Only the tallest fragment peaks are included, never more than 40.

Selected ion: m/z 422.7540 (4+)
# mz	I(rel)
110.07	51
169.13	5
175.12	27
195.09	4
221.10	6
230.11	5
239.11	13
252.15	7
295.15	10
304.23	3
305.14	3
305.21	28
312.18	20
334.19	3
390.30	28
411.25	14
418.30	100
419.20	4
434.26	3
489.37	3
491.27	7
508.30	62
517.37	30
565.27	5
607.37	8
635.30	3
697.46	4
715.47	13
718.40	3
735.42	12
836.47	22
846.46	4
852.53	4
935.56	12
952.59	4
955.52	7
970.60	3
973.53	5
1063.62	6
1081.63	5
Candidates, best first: {"[TMTpro]-LVPTHTQVPVHR": 0.99}
Chemical formula: C70[13C]7H127N21[15N]2O19; Calculated mass: 1686.9854 Da; Bonds covered: 10 of 11; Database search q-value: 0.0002; Protein match: Sorting nexin-18 (Snx18, Q91ZR2); Location: 290-301; Organism: Mus musculus; Measured neutral mass: 1686.987 Da; Order not shown by the fragments: P3-T4
Peaks accounted for: y(1) +R at 175.12, y(2) +H at 312.18, y(3) +V at 411.25, y(4) +P at 508.30, y(5) +V at 607.37, y(6) +Q at 735.42, y(7) +T at 836.47, y(8) +H at 973.53, b(1) +[TMTpro]-L at 418.30, b(2) +V at 517.37, b(4) +PT at 715.47, b(5) +H at 852.53, b(7) +TQ at 1081.63, y(2)-NH3 at 295.15, y(4)-NH3 at 491.27, y(6)-NH3 at 718.40, y(8)-H2O at 955.52, b(4)-H2O at 697.46, b(6)-H2O at 935.56, b(7)-H2O at 1063.62, a(1) at 390.30, a(2) at 489.37, int(TH-H2O) at 221.10, int(TQ) at 230.11, int(TH) at 239.11, int(PVH) at 334.19, int(PTHTQ) at 565.27, imm(H) at 110.07, cleaved tag at 305.21

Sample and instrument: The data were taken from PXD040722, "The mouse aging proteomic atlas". The analysed material came from Mus musculus. Experimental condition: strain: C57BL/6J; genotype: wild type; mixed in run: ages 6, 15, 24 and 30 months. Proteins were proteolysed with trypsin. Instrument | Orbitrap Fusion Lumos.